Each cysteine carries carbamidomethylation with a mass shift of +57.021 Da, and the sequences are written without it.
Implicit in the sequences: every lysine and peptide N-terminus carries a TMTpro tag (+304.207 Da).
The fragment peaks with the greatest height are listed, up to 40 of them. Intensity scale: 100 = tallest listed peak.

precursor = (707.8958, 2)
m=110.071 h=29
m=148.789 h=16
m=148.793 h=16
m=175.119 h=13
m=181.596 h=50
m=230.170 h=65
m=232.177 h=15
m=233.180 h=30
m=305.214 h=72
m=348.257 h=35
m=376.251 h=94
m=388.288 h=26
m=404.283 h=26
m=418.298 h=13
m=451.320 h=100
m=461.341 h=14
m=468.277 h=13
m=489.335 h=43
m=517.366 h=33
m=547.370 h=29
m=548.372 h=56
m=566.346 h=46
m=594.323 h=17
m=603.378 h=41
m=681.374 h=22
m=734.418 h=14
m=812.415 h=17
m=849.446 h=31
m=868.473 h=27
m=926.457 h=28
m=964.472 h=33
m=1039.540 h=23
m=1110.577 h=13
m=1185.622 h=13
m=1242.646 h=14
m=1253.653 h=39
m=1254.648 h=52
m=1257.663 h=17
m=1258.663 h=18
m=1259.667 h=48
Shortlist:
1) ALNMDDK - 99%
Theoretical neutral mass: 1413.7783 Da | Matched intensity: 47% | Cleavages seen: 6 of 6 | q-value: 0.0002 | Protein: Deoxyribose-phosphate aldolase (Dera, Q91YP3) | Position in protein: 86-92 | Taxon: Mus musculus | Observed mass: 1413.777 Da | Residues the ladder does not order: none
Ions assigned: whole tag (305.21); a1 (348.26); b1 (376.25); y1 (451.32); a2 (461.34); b2 (489.34); y2 (566.35); b3 (603.38); y3 (681.37); b4 (734.42); y4 (812.42); b5 (849.45); y5 (926.46); b6 (964.47); y6 (1039.54)

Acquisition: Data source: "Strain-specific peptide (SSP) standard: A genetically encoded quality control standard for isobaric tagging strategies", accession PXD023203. The sample under study is from Mus musculus. The sample: material: liver; mixed channels: liver from 8 mouse strains (129S1/SvImJ, A/J, C57BL/6J, CAST/EiJ, NOD/ShiLtJ, NZO/HlLtJ, PWK/PhJ, WSB/EiJ). Peptides were generated by digestion with trypsin. Peptides were fragmented with HCD and the spectra were recorded on Orbitrap Eclipse.